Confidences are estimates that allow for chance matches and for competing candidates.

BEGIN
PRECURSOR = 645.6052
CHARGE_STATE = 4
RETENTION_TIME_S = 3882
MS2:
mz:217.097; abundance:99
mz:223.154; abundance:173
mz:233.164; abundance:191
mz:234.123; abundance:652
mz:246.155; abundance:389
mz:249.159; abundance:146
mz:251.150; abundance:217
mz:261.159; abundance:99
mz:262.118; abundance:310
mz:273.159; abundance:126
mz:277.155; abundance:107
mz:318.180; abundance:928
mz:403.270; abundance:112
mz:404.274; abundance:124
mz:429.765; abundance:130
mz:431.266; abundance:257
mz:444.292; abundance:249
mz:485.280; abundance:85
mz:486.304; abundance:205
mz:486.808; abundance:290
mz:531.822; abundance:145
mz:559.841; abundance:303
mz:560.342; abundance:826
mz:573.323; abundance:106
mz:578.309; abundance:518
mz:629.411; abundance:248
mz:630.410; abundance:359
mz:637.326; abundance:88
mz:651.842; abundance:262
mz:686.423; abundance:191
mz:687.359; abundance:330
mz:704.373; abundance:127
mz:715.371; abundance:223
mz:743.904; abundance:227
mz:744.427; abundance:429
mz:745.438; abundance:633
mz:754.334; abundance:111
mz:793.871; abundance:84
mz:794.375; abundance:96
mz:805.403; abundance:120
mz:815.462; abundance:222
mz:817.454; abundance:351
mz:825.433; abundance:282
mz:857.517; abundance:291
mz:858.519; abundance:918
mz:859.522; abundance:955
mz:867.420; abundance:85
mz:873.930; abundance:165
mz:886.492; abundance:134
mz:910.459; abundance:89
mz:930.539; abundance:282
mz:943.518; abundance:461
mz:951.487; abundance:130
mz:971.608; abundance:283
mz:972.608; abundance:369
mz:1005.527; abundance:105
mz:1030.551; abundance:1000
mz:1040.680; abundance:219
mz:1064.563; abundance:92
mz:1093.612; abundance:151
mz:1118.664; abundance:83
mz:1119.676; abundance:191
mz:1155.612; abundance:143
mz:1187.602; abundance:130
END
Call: KIGSGGFGLIYLAFPTNKPEKDAR (fairly high)
PTMs: none
Elemental formula: C119H187N31O33
Precursor mass error: +0.4 ppm
Explained intensity: 19%
Cleavages seen: 9 of 23
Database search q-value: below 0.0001
Protein match: Serine/threonine-protein kinase VRK2 (VRK2, Q86Y07)
Protein positions: 34-57
Protein's organism: Homo sapiens
Measured neutral mass: 2578.392 Da
Matched peaks: 246.155 y2 | 578.309 y10++ | 651.842 y11++ | 687.359 y12++ | 704.373 b8 | 715.371 y6 | 743.904 y13++ | 817.454 b9 | 825.433 y14++ | 930.539 b10 | 1093.612 b11 | 1155.612 y10
Probably mixed in: NFSGAELEGLVR (2+), giving 262.118 b2 | 444.292 y4 | 815.462 y7 | 886.492 y8 | 943.518 y9 | 1030.551 y10

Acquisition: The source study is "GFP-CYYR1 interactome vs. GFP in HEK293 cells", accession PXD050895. The sample was prepared from Homo sapiens. Sample details: strain: HEK293; material: cell lysate; extract: GFP-Trap affinity pull-down. The protease used was trypsin. The mass spectrometer used was Q Exactive HF-X, with HCD as the fragmentation method.